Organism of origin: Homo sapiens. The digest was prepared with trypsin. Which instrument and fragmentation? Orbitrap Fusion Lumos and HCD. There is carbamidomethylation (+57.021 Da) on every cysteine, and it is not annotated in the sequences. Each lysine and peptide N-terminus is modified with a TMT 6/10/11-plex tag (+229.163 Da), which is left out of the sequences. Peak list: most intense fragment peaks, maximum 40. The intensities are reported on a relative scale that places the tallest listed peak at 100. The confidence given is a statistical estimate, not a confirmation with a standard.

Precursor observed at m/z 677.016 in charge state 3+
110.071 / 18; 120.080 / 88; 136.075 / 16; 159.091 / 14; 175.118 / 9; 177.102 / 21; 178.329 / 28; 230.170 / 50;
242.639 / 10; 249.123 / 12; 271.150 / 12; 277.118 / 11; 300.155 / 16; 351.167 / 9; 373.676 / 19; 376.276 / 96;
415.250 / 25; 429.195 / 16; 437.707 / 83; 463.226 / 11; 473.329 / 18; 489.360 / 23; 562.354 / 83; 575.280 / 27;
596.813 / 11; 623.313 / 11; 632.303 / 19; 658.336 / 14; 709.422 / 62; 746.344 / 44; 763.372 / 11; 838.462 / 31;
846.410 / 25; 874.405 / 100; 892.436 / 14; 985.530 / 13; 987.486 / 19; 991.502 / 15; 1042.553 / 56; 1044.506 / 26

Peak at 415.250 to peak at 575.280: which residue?
The residue mass of cysteine (C) with carbamidomethylation is 160.031, which matches the gap of 160.030.

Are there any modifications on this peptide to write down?
The answer is no.

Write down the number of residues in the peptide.
It has 13 residues.

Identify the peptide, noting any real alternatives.
GQCGNQIGFEFWK (99%)

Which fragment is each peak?
* 120.080 = immonium F
* 159.091 = immonium W
* 230.170 = tag ion
* 249.123 = int FE-CO
* 277.118 = int FE
* 376.276 = y1
* 415.250 = b2
* 562.354 = y2
* 575.280 = b3
* 632.303 = b4
* 709.422 = y3
* 746.344 = b5
* 838.462 = y4
* 846.410 = a6
* 874.405 = b6
* 985.530 = y5
* 987.486 = b7
* 1042.553 = y6
* 1044.506 = b8

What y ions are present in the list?
y1, y2, y3, y4, y5 and y6.

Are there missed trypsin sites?
Zero missed sites.

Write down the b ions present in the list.
b2, b3, b4, b5, b6, b7 and b8.